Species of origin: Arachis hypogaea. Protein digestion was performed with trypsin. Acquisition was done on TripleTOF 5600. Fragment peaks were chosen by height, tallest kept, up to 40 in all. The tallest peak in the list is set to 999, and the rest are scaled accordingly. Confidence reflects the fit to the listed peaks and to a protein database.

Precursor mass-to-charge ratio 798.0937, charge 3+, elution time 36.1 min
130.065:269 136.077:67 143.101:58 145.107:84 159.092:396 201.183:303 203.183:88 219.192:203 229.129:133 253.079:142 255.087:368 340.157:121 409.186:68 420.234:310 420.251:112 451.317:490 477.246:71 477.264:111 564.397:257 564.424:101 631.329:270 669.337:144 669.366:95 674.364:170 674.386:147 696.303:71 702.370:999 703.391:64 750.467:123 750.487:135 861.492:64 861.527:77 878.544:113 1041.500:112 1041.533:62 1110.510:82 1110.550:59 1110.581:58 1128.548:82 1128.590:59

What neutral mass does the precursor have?
2391.259 Da, from (m/z − 1.00728) × 3.

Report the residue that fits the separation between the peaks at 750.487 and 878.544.
The step is 128.057; glutamine (Q) has residue mass 128.059 and matches it.

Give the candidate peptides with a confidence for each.
[+304.2054]-DGPGAPGGQSWTVQWLK[+304.2054]
Posterior probability: 0.99

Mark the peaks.
702.370: b5 | 451.317: y1 | 159.092: W immonium | 420.234: b1 | 631.329: b4 | 564.397: y2 | 750.487: y3 | 878.544: y4 | 477.264: b2 | 1128.548: b10 | 861.527: y4-NH3 | 1041.533: b9 | 1110.550: b10-H2O

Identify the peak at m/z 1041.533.
The peak at m/z 1041.533 belongs to b9, i.e. the first 9 residues (DGPGAPGGQ), charge 1+.

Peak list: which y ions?
y1, y2, y3 and y4.

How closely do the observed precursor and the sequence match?
The theoretical value, m/z 798.1005, yields a relative error of -8.5 ppm.

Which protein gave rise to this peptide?
L-ascorbate peroxidase (Ahy_A07g033732, A0A445CA13), residues 286 to 302 (not unique: other genes encoding it, 1).